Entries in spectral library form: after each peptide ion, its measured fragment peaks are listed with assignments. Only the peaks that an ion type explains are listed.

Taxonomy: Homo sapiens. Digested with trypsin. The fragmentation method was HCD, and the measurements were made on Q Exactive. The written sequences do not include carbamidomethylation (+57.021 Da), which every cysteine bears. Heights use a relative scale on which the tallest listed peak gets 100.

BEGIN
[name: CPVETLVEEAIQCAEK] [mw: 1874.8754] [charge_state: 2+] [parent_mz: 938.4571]
| Mass | Intensity (%) | annotation |
| :-: | :-: | :-: |
| 129.104 | 27 | y1-H2O |
| 147.114 | 27 | y1 |
| 258.098 | 23 | b2 |
| 357.163 | 100 | b3 |
| 486.204 | 42 | b4 |
| 507.228 | 39 | y4 |
| 587.257 | 26 | b5 |
| 635.291 | 32 | y5 |
| 700.332 | 21 | b6 |
| 809.922 | 43 | y14^2 |
| 819.407 | 31 | y7 |
| 929.448 | 22 | p-H2O^2 |
| 930.460 | 32 | y8-H2O |
| 948.448 | 29 | y8 |
| 1077.500 | 67 | y9 |
| 1289.652 | 36 | y11 |
| 1352.646 | 35 | b12-NH3 |
| 1390.715 | 51 | y12 |
| 1519.714 | 48 | y13 |
END
ID confidence: 99%

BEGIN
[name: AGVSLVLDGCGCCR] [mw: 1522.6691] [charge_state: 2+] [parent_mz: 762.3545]
| Mass | Intensity (%) | annotation |
| :-: | :-: | :-: |
| 175.121 | 27 | y1 |
| 228.136 | 11 | b3 |
| 297.160 | 14 | b4-H2O |
| 315.170 | 10 | b4 |
| 410.245 | 25 | b5-H2O |
| 428.255 | 22 | b5 |
| 527.318 | 9 | b6 |
| 769.260 | 61 | y6 |
| 884.282 | 63 | y7 |
| 997.378 | 100 | y8 |
| 1096.448 | 60 | y9 |
| 1209.545 | 15 | y10 |
| 1296.565 | 13 | y11 |
END
ID confidence: 99%